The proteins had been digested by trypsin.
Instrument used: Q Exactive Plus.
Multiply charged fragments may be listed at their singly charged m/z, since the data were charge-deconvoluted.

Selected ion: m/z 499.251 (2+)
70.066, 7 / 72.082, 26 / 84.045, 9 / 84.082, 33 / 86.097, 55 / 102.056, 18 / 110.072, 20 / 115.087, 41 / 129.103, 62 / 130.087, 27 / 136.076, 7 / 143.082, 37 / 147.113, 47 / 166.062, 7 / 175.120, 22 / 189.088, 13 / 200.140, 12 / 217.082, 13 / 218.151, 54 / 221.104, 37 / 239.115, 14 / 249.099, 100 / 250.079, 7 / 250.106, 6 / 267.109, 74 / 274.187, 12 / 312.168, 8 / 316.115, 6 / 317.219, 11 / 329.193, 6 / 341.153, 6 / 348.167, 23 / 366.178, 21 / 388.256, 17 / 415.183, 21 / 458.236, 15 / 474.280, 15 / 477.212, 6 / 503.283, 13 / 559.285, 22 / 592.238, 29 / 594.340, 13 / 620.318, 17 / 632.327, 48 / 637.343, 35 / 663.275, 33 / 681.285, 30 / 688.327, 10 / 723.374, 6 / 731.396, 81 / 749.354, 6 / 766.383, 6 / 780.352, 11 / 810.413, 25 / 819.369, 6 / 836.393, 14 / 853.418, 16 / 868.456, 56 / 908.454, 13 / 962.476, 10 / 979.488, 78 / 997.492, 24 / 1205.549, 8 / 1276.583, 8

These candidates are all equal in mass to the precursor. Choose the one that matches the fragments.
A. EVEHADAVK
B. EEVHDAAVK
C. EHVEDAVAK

Answer: C

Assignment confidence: 99%
Fragment annotation:
b2-H2O+	249.099
y7+	731.396
b2+	267.109
y1-H2O+	129.103
y8+	868.456
y2+	218.151
y6+	632.327
y1+	147.113
K-NH3 immonium	84.082
b6-H2O+	663.275
b6+	681.285
b5-H2O+	592.238
y1-NH3+	130.087
V immonium	72.082
precursor+	997.492
b3-H2O+	348.167
int. VEDA	415.183
b3+	366.178
H immonium	110.072
a1+	102.056
y4+	388.256
a2+	239.115
y5+	503.283
y2-H2O+	200.140
b7+	780.352
y3+	317.219
E-H2O immonium	84.045
int. EDA	316.115
b4-H2O+	477.212